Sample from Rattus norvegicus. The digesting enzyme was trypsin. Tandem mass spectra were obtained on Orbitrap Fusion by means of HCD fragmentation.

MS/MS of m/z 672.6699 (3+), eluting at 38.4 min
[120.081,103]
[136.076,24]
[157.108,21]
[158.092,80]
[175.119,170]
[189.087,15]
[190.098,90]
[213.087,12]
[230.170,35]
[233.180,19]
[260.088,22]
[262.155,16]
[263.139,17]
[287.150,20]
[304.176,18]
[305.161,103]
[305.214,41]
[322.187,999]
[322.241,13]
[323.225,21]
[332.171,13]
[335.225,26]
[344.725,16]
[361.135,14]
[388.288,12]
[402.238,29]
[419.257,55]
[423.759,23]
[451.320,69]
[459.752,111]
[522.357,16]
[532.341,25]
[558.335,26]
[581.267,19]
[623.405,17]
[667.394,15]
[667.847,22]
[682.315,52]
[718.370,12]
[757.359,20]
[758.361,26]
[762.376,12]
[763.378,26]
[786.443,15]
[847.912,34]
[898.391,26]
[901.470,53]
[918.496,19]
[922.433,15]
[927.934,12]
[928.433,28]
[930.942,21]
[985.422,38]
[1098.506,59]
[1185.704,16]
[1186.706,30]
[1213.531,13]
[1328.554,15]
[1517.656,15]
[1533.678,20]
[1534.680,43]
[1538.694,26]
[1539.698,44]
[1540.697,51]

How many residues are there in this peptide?
Number of residues: 15.

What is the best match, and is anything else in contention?
  [TMTpro]-NLRDDISSETSGDFR	99%

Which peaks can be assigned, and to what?
175.12 y1 | 322.19 y2 | 581.27 y5 | 682.32 y6 | 898.39 y8 | 985.42 y9 | 1098.51 y10 | 1213.53 y11 | 1328.55 y12 | 419.26 b1 | 532.34 b2 | 344.73 b3^2 | 402.24 b4^2 | 918.50 b5 | 459.75 b5^2 | 667.85 b9^2 | 718.37 b10^2 | 847.91 b13^2 | 157.11 y1-H2O | 158.09 y1-NH3 | 304.18 y2-H2O | 305.16 y2-NH3 | 786.44 b4-NH3 | 901.47 b5-NH3 | 189.09 int TS | 260.09 int SGD | 361.14 int TSGD | 120.08 imm(F) | 305.21 intact tag

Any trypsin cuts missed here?
The number of missed sites is 1: after R3.

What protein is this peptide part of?
Annexin A3 (Anxa3, P14669), residues 140 to 154.

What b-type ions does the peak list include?
b1, b2, b3, b4, b5, b9, b10 and b13.